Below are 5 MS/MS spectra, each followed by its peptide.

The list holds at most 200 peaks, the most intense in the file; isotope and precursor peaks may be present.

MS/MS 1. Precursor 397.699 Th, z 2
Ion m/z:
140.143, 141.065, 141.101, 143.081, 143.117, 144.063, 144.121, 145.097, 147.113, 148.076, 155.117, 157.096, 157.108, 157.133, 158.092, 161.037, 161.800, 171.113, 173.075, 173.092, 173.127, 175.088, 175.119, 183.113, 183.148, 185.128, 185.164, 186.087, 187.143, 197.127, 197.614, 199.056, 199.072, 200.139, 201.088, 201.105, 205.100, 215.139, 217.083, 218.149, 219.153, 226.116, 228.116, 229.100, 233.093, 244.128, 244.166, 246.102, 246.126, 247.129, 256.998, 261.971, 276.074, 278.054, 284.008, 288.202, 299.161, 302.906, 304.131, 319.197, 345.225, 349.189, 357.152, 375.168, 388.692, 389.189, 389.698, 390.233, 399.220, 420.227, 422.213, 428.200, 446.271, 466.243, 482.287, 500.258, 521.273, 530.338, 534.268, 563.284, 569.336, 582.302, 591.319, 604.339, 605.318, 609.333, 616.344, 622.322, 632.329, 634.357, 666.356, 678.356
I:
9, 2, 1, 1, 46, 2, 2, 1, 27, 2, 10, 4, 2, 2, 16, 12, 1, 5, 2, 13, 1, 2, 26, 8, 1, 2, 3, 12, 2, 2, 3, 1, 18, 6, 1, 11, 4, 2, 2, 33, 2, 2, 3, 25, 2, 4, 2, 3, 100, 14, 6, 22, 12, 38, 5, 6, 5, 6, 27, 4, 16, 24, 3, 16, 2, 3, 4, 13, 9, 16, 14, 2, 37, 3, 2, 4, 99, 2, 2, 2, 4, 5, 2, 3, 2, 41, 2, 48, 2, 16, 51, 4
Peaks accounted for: 147.113: y(1); 200.139: y(2)-H2O; 218.149: y(2); 219.153: y(2) M+1; 246.126: a(2); 247.129: a(2) M+1; 304.131: internal TAM; 349.189: y(3); 375.168: b(3); 388.692: p-H2O 2+; 420.227: y(4); 521.273: y(5); 616.344: y(6)-H2O; 634.357: y(6)
Best hit: C[Carbamidomethyl]ITAMAK 99%
Elemental formula: C32H59N9O10S2
Share of listed intensity explained: 37%

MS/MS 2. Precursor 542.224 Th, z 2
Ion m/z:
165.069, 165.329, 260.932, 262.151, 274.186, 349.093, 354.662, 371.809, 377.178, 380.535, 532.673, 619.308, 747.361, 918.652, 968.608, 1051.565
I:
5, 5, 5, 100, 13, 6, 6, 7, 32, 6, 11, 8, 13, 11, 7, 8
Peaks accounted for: 262.151: y(2); 377.178: y(3)
Best hit: YPPM[Oxidation]DSDSR 90%
Elemental formula: C44H66N12O18S
Share of listed intensity explained: 54%

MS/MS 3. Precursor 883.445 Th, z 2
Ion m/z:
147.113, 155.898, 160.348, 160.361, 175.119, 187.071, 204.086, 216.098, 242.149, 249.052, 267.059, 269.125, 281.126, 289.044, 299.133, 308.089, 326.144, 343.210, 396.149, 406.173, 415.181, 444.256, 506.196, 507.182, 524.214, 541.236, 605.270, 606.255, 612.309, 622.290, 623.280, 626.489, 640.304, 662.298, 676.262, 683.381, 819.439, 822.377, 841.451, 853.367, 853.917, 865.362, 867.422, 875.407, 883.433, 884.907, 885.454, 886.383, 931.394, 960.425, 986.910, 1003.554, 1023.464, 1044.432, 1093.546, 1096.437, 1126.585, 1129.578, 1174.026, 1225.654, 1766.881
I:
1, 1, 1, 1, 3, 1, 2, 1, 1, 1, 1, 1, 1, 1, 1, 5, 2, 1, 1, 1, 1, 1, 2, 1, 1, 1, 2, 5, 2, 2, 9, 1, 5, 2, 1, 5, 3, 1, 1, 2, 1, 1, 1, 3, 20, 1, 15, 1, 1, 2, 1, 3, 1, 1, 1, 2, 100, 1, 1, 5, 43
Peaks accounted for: 175.119: y(1); 216.098: internal SQ; 269.125: internal PGN; 326.144: b(4); 343.210: y(3); 396.149: b(5)-NH3; 444.256: y(4); 524.214: b(6)-NH3; 541.236: b(6); 612.309: a(7); 622.290: b(7)-H2O; 623.280: b(7)-NH3; 640.304: b(7); 683.381: y(7); 841.451: y(9); 1126.585: y(12); 1225.654: y(13)
Best hit: GPGNSQVPTSSAPAATPAR 90%
Elemental formula: C73H120N24O27
Share of listed intensity explained: 50%

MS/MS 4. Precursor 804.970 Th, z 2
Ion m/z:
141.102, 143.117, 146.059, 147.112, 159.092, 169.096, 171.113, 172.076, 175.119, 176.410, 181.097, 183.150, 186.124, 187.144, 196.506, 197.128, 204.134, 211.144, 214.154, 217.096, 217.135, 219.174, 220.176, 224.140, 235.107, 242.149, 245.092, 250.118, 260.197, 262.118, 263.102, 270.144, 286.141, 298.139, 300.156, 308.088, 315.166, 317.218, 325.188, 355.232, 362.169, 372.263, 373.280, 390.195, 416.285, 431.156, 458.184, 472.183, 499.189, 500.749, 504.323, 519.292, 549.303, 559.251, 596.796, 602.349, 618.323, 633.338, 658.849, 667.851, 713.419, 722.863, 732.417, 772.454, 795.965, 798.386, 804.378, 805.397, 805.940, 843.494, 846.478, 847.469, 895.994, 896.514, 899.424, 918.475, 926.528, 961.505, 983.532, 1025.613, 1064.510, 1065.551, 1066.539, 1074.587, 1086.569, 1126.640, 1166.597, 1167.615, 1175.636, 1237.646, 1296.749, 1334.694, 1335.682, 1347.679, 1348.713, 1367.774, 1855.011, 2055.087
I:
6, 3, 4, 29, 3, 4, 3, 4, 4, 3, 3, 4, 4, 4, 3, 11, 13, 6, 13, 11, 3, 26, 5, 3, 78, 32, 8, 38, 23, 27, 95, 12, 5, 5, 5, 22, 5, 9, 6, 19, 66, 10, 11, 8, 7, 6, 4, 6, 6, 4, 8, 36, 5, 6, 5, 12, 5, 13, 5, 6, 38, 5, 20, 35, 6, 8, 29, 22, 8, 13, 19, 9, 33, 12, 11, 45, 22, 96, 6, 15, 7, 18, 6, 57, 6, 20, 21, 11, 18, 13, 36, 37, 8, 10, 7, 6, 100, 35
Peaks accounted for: 147.112: y(1); 214.154: a(2); 224.140: b(2)-H2O; 242.149: b(2); 355.232: b(3); 390.195: y(4); 713.419: y(7); 732.417: y(14)-NH3 2+; 795.965: p-H2O 2+; 896.514: b(8); 926.528: y(9); 1126.640: y(11); 1367.774: y(13)
Best hit: QLLQTVNVPIIDGAK 90%
Elemental formula: C72H125N19O22
Share of listed intensity explained: 14%

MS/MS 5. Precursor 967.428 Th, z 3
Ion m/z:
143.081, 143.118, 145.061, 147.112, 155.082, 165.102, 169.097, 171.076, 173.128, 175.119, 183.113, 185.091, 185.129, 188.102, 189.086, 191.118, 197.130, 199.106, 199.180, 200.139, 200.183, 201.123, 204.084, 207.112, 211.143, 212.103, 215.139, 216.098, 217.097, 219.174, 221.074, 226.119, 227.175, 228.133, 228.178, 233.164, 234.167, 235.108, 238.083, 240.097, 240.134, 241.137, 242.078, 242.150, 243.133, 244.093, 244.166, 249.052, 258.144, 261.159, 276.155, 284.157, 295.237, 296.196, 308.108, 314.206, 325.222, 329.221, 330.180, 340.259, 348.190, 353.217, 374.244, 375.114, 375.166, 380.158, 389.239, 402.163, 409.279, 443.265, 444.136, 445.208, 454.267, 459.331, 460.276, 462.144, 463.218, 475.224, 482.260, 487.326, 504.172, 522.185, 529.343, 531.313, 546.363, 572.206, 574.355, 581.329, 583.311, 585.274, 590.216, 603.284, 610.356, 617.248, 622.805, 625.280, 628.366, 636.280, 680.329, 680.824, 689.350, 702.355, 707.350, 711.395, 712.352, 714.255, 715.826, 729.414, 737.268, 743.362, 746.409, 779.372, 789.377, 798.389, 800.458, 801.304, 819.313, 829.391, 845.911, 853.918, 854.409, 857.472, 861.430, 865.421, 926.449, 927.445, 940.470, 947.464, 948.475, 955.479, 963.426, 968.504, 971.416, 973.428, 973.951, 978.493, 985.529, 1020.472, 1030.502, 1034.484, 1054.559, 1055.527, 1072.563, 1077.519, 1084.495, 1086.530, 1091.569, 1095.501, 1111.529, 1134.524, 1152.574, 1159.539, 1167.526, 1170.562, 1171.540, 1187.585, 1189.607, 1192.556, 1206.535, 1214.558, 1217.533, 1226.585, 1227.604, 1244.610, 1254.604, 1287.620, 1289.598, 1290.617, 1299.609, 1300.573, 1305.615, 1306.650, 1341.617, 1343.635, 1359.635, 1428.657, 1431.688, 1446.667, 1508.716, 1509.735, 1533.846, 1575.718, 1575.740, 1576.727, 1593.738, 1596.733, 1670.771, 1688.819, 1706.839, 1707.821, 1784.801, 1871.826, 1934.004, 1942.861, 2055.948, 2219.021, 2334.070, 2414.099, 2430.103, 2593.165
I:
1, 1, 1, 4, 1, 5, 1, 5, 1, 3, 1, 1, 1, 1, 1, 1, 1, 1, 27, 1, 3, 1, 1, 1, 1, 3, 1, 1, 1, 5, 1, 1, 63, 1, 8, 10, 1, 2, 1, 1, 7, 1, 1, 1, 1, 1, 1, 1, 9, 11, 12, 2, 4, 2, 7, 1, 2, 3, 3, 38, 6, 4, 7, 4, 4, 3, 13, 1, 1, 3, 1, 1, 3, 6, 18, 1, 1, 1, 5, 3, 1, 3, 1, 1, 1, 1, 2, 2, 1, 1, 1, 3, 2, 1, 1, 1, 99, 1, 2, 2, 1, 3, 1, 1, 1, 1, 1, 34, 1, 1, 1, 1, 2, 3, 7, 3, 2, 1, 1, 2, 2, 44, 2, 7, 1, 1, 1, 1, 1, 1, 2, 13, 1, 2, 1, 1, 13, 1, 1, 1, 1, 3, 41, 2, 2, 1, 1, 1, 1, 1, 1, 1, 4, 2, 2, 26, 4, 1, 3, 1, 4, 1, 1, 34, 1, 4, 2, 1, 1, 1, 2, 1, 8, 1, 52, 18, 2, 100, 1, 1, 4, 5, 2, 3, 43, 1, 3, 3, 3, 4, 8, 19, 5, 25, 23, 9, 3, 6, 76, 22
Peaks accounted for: 175.119: y(1); 308.108: b(2); 963.426: y(17)-NH3 2+; 1784.801: y(15); 1871.826: y(16); 1942.861: y(17); 2055.948: y(18); 2219.021: y(19); 2430.103: y(21); 2593.165: y(22)
Best hit: FC[Carbamidomethyl]YPNYLASGAWQSSC[Carbamidomethyl]YRPIC[Carbamidomethyl]GSR 90%
Elemental formula: C127H182N36O37S3
Share of listed intensity explained: 16%

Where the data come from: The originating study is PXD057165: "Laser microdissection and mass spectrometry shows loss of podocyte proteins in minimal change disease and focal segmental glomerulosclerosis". The analysed material came from Homo sapiens. Observational proteomic study comparing podocyte proteins in laser-microdissected glomeruli from kidney biopsies of adults with minimal change disease and primary focal segmental glomerulosclerosis against membranous nephropathy (proteinuric control) and time-zero kidney transplant biopsies (nonproteinuric control). Each case was processed and analysed separately by label-free LC-MS/MS. Protease: trypsin. Acquisition was done on Q Exactive.